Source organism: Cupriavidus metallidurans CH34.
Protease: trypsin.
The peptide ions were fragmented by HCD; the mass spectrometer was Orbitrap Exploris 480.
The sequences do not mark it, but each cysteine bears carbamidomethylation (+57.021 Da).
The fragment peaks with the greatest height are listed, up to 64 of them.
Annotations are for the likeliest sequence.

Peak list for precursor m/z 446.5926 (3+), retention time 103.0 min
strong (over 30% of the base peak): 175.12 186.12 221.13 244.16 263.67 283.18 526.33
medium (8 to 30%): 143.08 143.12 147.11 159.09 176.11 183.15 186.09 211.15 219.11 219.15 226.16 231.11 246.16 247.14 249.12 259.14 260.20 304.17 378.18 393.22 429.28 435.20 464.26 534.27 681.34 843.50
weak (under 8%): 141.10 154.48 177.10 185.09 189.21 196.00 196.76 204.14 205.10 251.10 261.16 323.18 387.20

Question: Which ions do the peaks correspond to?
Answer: 147.11 -> y1; 244.16 -> y2; 429.28 -> y4; 526.33 -> y5; 263.67 -> y5++; 843.50 -> y8; 249.12 -> b2; 226.16 -> y2-H2O; 231.11 -> b2-H2O; 378.18 -> b3-H2O; 534.27 -> b5-H2O; 681.34 -> b6-H2O; 221.13 -> a2; 177.10 -> int GF-CO; 183.15 -> int LP-CO; 186.12 -> int GK; 205.10 -> int GF; 211.15 -> int LP; 219.15 -> int FV-CO; 247.14 -> int FV; 261.16 -> int FL; 283.18 -> int PGK; 304.17 -> int FVG

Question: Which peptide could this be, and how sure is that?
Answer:
- FTFVGFLPGKPK | 99%

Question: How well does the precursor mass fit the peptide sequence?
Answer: Using the theoretical m/z of 446.5921, one obtains an error of +1.2 ppm.

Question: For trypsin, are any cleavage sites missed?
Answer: There are none.

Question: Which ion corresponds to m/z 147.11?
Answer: You are looking at y1 at m/z 147.11, which corresponds to the last residue (K), charge 1+.